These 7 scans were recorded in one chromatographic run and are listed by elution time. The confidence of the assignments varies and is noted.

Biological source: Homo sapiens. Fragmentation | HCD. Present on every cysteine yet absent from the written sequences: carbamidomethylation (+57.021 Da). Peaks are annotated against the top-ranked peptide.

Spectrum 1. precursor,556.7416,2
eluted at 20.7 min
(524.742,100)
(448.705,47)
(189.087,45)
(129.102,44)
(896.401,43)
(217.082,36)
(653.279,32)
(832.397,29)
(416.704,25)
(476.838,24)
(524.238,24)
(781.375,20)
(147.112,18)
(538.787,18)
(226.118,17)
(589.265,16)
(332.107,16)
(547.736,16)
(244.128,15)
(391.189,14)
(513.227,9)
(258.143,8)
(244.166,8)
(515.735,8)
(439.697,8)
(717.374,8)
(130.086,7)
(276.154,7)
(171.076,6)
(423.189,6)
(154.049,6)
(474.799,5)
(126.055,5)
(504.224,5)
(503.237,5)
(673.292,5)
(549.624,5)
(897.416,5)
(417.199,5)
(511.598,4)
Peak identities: 524.74 = precursor-CH4SO++; 448.71 = y7++; 189.09 = a2; 129.10 = y1-H2O; 896.40 = y7; 217.08 = b2; 653.28 = y5; 832.40 = y7-CH4SO; 416.70 = y7-CH4SO++; 524.24 = y4; 781.38 = y6; 147.11 = y1; 332.11 = b3; 547.74 = precursor-H2O++; 244.13 = int. DK; 391.19 = y6++; 513.23 = y8++; 258.14 = y2-H2O; 439.70 = y7-H2O++; 717.37 = y6-CH4SO; 130.09 = y1-NH3; 276.15 = y2; 423.19 = y3; 504.22 = y8-H2O++
Best candidate: SEDKETM[Oxidation]EK, probability 0.99
Elemental formula: C43H73N11O21S

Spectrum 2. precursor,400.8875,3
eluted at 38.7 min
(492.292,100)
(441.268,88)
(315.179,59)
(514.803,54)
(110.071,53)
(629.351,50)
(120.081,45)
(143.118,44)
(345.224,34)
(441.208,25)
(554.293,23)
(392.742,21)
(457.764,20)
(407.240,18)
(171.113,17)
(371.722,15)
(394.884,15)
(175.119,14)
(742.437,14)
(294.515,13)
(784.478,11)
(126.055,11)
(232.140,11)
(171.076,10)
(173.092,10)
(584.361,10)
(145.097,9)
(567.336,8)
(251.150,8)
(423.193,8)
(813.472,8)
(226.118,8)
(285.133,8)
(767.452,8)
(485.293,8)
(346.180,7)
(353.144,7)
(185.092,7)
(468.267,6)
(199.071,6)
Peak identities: 492.29 = y4; 315.18 = y5++; 110.07 = imm H; 629.35 = y5; 120.08 = imm F; 143.12 = int. LG-CO; 345.22 = y3; 441.21 = b5-H2O; 554.29 = b6-H2O; 457.76 = y8++; 407.24 = y7++; 171.11 = int. LG; 371.72 = y6++; 394.88 = precursor-H2O+++; 175.12 = y1; 742.44 = y6; 232.14 = y2; 173.09 = int. AT; 145.10 = int. AT-CO; 251.15 = int. LH; 813.47 = y7; 285.13 = int. HF; 346.18 = b7-H2O++; 199.07 = b2-NH3
Best candidate: QSATALHFLGR, probability 0.99
Elemental formula: C53H85N17O15

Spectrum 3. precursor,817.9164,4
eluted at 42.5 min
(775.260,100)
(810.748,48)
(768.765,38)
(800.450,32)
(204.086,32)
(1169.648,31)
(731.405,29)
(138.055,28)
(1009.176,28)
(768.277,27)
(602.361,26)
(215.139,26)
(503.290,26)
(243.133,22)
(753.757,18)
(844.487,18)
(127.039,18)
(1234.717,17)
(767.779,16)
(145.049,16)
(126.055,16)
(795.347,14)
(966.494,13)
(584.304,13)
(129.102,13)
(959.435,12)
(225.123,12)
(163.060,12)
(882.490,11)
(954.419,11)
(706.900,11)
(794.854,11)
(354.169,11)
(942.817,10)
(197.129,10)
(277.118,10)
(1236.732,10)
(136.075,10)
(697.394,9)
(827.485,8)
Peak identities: 1169.65 = y10; 731.41 = y6; 1009.18 = y26+++; 602.36 = y5; 215.14 = a2; 503.29 = y4; 243.13 = b2; 844.49 = y7; 225.12 = b2-H2O; 882.49 = y15-NH3++; 954.42 = b8-H2O; 354.17 = b3-H2O; 697.39 = y12-H2O++
Best candidate: ELEADEREPTESTQQLNKPEVLEVTLNR via the M+1 peak, probability 0.60

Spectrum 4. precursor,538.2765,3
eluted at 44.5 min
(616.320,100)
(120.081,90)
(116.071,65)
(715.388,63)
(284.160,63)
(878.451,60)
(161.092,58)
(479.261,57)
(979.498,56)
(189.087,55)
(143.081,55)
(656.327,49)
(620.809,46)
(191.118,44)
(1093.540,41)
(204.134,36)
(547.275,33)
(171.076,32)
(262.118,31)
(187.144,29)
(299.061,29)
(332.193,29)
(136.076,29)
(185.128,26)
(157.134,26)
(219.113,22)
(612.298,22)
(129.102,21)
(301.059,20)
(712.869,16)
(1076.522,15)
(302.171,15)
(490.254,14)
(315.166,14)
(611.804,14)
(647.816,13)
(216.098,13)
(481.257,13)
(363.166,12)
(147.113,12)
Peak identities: 616.32 = y5; 120.08 = imm F; 715.39 = y6; 284.16 = b3-H2O; 878.45 = y7; 161.09 = a2; 479.26 = y4; 979.50 = y8; 189.09 = b2; 656.33 = y11++; 620.81 = y10++; 191.12 = int. AF-CO; 1093.54 = y9; 204.13 = y2; 547.28 = y9++; 171.08 = b2-H2O; 262.12 = int. FN; 332.19 = y3; 136.08 = imm Y; 185.13 = int. LA; 157.13 = int. LA-CO; 219.11 = int. AF; 612.30 = y10-NH3++; 129.10 = y1-H2O; 712.87 = y12++; 1076.52 = y9-NH3; 302.17 = b3; 490.25 = y8++; 315.17 = y3-NH3; 611.80 = y10-H2O++; 647.82 = y11-NH3++; 216.10 = int. NT; 363.17 = int. FNT; 147.11 = y1
Best candidate: STLAFNTYVHFQGK, probability 0.99
Elemental formula: C75H109N19O21

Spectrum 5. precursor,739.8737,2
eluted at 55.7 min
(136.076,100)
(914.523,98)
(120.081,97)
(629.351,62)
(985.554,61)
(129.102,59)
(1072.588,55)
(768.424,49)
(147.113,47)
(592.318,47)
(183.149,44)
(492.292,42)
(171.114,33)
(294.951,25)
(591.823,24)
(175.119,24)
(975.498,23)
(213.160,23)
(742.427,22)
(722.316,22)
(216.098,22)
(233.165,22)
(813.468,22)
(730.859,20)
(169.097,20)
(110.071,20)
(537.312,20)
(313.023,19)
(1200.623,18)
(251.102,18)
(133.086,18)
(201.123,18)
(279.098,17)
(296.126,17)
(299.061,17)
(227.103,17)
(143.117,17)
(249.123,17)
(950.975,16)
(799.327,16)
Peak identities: 136.08 = imm Y; 914.52 = y8; 120.08 = imm F; 629.35 = y5; 985.55 = y9; 1072.59 = y10; 592.32 = y11-NH3++; 492.29 = y4; 171.11 = int. LG; 591.82 = y11-H2O++; 175.12 = y1; 216.10 = int. QS; 813.47 = y7; 110.07 = imm H; 251.10 = a2; 279.10 = b2; 143.12 = int. LG-CO
Best candidate: YDQSATALHFLGR, probability 0.99
Elemental formula: C66H99N19O20

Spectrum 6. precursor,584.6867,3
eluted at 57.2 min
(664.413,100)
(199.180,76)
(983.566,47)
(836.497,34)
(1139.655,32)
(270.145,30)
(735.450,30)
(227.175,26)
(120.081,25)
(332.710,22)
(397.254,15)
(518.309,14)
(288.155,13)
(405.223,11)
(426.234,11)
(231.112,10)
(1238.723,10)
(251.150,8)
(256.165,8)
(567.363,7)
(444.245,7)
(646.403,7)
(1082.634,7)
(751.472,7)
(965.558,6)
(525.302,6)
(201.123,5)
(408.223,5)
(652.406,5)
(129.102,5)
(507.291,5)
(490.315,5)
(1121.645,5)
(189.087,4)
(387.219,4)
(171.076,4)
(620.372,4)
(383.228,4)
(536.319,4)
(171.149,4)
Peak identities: 664.41 = y6; 199.18 = a2; 983.57 = y9; 836.50 = y8; 1139.66 = y11; 270.15 = int. TAP; 735.45 = y7; 227.18 = b2; 120.08 = imm F; 332.71 = y6++; 397.25 = y3; 518.31 = int. PGLHL; 288.16 = int. STV; 405.22 = int. PGLH; 1238.72 = y12; 251.15 = int. LH; 256.17 = int. VVG; 567.36 = y5; 1082.63 = y10; 751.47 = b8-H2O; 965.56 = y9-H2O; 201.12 = int. LS; 652.41 = b7-H2O; 129.10 = y1-H2O; 1121.65 = y11-H2O; 189.09 = int. ST; 171.08 = int. ST-H2O
Best candidate: LLSTVVGVFTAPGLHLK, probability 0.99
Elemental formula: C83H138N20O21

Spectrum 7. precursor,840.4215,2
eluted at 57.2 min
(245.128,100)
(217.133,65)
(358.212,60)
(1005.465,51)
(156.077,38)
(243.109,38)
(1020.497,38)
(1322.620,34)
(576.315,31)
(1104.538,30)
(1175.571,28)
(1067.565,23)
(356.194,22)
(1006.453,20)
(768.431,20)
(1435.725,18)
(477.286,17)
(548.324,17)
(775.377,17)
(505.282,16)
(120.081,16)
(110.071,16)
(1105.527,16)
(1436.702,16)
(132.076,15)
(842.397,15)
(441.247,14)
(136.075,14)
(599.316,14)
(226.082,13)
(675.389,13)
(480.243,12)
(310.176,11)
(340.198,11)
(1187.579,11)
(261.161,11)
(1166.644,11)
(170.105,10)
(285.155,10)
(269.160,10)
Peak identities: 245.13 = b2; 217.13 = a2; 358.21 = b3; 1005.47 = y9; 156.08 = y1; 576.32 = b5; 1104.54 = y10; 1175.57 = y11; 1435.73 = y13; 477.29 = a4; 548.32 = a5; 505.28 = b4; 120.08 = imm F; 110.07 = imm H; 842.40 = y8; 441.25 = y4; 136.08 = imm Y; 599.32 = y6; 675.39 = b6; 340.20 = y3; 261.16 = int. FL; 269.16 = y2
Best candidate: PFLFAVYDQSATALH, probability 0.90
Elemental formula: C80H114N18O22